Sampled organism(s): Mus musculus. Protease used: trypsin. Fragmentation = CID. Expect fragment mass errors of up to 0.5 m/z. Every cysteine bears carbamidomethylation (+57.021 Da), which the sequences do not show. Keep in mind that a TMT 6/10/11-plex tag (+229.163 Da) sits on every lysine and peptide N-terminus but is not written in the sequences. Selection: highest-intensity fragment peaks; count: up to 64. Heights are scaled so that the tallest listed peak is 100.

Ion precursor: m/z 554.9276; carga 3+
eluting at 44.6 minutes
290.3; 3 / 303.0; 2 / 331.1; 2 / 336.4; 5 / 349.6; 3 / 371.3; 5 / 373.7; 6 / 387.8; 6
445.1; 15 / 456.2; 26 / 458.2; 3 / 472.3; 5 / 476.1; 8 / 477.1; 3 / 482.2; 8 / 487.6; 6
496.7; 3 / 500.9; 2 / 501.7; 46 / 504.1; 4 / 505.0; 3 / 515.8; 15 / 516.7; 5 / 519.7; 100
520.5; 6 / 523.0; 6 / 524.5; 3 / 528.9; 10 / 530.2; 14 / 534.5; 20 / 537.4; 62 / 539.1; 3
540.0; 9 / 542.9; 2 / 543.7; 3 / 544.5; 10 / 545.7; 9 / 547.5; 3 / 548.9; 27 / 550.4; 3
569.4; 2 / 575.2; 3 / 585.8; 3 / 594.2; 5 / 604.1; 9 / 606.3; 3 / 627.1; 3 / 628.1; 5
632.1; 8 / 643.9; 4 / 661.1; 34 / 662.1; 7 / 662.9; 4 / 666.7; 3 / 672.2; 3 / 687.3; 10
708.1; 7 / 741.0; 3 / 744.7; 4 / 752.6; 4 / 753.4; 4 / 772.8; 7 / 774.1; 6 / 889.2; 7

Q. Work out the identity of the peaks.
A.
b7^2: 501.7
y5: 661.1
p-H2O^3: 548.9
b6^2: 445.1
b8^2: 530.2
y9^2: 544.5
b10^2: 687.3
y4: 604.1
b4: 632.1
y3: 476.1
y5 isotope: 662.1
b6: 889.2
y3 isotope: 477.1
b3: 575.2

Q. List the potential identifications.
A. NACGPCIGQWDR (0.99)

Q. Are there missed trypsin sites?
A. Count: 0.

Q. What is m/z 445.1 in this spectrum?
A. The identity of the m/z 445.1 peak is b6^2: the first 6 residues (NACGPC), charge 2+.